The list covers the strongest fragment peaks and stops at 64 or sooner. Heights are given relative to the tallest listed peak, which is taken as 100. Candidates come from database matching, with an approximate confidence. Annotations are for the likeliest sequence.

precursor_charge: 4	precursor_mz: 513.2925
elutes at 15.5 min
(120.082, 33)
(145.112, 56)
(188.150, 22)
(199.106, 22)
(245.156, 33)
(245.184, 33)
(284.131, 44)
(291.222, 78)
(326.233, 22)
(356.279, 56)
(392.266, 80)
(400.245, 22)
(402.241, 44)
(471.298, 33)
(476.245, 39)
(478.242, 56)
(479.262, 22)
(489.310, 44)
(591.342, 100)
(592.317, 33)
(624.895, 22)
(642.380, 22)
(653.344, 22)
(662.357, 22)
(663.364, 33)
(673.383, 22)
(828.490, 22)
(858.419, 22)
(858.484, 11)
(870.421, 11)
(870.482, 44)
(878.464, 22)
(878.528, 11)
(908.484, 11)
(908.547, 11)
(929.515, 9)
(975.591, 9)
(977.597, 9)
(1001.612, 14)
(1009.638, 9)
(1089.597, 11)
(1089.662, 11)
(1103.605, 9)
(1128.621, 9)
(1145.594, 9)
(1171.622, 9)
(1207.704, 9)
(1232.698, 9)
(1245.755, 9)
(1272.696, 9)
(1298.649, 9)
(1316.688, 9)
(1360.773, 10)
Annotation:
291.222 y1 +K(itraq4)
392.266 y2 +T
489.310 y3 +P
245.156 y3²⁺
402.241 y7²⁺
478.242 b3 +(itraq4)-AFD
591.342 b4 +L
662.357 b5 +A
471.298 y3-H2O
642.380 y10-H2O²⁺
188.150 a1
199.106 internal TP
120.082 Imm-F
145.112 tag ion
Possible peptides:
#1 (itraq4)-AFDLASK(itraq4)PEGVGTPTK(itraq4), probability 90%
PTMs: an iTRAQ 4-plex tag on the N-terminus, an iTRAQ 4-plex tag on K7 and an iTRAQ 4-plex tag on K16
Calculated mass: 2049.1472 Da
Share of listed intensity explained: 47%
Bond coverage: 7 of 15
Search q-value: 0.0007
From protein: NAD(P)-binding domain-containing protein (COLO4_14783, A0A1R3JQZ3)
Position in protein: 225-240
Order taken from the database: A1-D3, S6-E9, G10-T13

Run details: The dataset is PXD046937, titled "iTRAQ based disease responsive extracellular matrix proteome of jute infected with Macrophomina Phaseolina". Species sampled: Corchorus olitorius. The study asks how the extracellular matrix (cell wall) proteome of jute seedlings changes over time after infection with the stem rot fungus Macrophomina phaseolina. An uninfected control and samples taken at 24, 48 and 96 hours post infection were labelled with iTRAQ 4-plex, pooled, split by SCX into eight fractions and analysed by LC-MS/MS, with four biological replicates described. Sample details: run type: fraction series; material: seedling extracellular matrix; extract: CaCl2-extracted cell wall proteins; itraq mix: uninfected control (114), Macrophomina phaseolina infected 24 h (115), 48 h (116), 96 h (117); fraction: SCX fraction 6. Protease: trypsin. Instrument used: TripleTOF 6600.